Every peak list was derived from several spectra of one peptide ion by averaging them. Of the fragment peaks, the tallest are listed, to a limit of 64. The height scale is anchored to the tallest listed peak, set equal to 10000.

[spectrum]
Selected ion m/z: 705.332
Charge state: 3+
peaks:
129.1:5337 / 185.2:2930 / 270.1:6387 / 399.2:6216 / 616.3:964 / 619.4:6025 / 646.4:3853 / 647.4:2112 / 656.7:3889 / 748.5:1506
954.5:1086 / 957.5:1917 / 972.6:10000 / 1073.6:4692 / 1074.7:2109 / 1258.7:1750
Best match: SIS[+79.9663]EPDFGKTPQQGAAVSSK
How sure: tentative
Also possible: S[+79.9663]ISEPDFGKTPQQGAAVSSK (doubtful)
Localization is not certain.
Matched peaks (best match):
y10 972.6
b3-98 270.1
b4-98 399.2
y7 619.4
y1-18 129.1
y11 1073.6
y11 13C 1074.7
y18^2 957.5
y13 1258.7
b13^2 748.5
y10-18 954.5

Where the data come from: The sample material stems from Zea mays. Precursors were fragmented using HCD. Fragments were measured at unit resolution, so match them within 0.5 m/z.